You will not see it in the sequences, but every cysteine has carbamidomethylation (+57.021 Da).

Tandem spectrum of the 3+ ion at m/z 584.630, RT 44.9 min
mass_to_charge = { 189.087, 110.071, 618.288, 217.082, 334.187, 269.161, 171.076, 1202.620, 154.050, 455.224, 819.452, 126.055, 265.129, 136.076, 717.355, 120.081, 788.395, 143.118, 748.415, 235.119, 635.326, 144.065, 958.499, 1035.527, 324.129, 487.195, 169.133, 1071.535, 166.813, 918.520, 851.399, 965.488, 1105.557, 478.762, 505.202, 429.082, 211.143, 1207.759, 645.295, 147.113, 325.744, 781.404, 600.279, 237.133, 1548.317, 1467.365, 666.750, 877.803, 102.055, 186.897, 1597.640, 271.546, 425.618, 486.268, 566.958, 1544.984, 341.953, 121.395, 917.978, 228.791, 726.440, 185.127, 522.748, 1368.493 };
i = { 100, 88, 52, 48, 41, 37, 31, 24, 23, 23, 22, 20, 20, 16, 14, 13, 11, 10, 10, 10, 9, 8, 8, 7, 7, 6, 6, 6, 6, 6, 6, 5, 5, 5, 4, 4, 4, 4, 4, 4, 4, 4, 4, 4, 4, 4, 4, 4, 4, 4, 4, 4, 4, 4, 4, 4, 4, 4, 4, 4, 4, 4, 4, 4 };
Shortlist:
#1 SEPVHPFGLAVYGEHI, near certain, 99%
Formula: C82H118N20O23 | Calculated monoisotopic mass: 1750.8679 Da | Share of listed intensity explained: 66% | Bond coverage: 10 of 15 | Source protein: Prolow-density lipoprotein receptor-related protein 1 (LRP1, Q07954) | Location: 2417-2432 | Organism: Homo sapiens | Measured neutral mass: 1750.868 Da | Order not shown by the fragments: S1-E2, P3-H5, G13-E14, H15-I16
Labelled peaks:
102.06	immonium E
110.07	immonium H
120.08	immonium F
136.08	immonium Y
185.13	int(LA)
189.09	a2
217.08	b2
235.12	int(HP)
237.13	int(VH)
269.16	y2
324.13	int(GEH)
334.19	int(PVH)
455.22	y4
486.27	int(PFGLA)
487.20	int(YGEH)
600.28	y5-H2O
618.29	y5
635.33	int(PVHPFG)
717.36	y6
788.40	y7
851.40	b8
958.50	y9
1035.53	b10
1105.56	y10
1202.62	y11

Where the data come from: Organism of origin: Homo sapiens. Recorded for this sample: clinical group: histologically normal; time: adult; material: monocytes; extract: basic reversed-phase peptide fractionation; method: basic reversed-phase fractionation, LTQ Orbitrap Velos; fraction: 25. MS2 fragmentation method: HCD.